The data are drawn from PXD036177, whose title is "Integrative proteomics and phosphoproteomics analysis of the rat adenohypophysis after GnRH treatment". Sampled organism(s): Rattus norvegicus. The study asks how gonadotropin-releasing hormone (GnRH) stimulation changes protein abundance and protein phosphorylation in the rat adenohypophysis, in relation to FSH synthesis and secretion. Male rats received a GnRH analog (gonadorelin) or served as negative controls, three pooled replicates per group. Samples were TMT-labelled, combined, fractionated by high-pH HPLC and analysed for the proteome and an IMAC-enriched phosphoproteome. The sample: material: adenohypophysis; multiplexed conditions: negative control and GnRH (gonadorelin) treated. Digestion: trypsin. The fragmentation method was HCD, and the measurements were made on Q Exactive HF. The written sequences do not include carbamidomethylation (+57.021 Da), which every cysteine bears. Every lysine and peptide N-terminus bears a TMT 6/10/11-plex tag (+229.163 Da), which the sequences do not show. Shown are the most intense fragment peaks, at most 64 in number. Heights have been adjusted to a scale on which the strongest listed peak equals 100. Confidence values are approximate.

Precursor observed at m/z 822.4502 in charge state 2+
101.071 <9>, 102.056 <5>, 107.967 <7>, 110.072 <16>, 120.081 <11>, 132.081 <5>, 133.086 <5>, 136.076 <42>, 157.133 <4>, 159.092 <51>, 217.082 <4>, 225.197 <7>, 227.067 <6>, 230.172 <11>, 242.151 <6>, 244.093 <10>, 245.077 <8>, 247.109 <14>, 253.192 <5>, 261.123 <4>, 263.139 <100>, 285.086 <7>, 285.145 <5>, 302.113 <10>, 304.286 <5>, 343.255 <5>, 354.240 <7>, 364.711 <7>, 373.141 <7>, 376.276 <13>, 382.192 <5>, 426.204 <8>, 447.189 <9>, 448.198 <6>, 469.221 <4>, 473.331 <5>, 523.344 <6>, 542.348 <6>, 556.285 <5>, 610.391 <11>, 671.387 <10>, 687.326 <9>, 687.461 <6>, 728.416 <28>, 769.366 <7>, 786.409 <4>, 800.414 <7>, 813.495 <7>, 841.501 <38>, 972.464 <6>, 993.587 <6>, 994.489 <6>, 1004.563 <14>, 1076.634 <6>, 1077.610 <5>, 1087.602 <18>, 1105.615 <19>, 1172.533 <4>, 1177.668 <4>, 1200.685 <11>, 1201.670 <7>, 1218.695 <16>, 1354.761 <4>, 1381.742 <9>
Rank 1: LAQEGIYTLYPF
Confidence: 0.99
PTMs: only the fixed ones
Calculated monoisotopic mass: 1642.8810 Da
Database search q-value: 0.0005
Protein's organism: Rattus norvegicus
Peak identities:
- 101.071: imm. Q
- 102.056: imm. E
- 120.081: imm. F
- 136.076: imm. Y
- 230.172: cleaved tag
- 261.123: internal YP
- 263.139: y(2)
- 343.255: b(1)
- 426.204: y(3)
- 542.348: b(3)
- 671.387: b(4)
- 728.416: b(5)
- 841.501: b(6)
- 1004.563: b(7)
- 1077.610: a(8)
- 1087.602: b(8)-H2O
- 1105.615: b(8)
- 1200.685: b(9)-H2O
- 1201.670: b(9)-NH3
- 1218.695: b(9)
- 1381.742: b(10)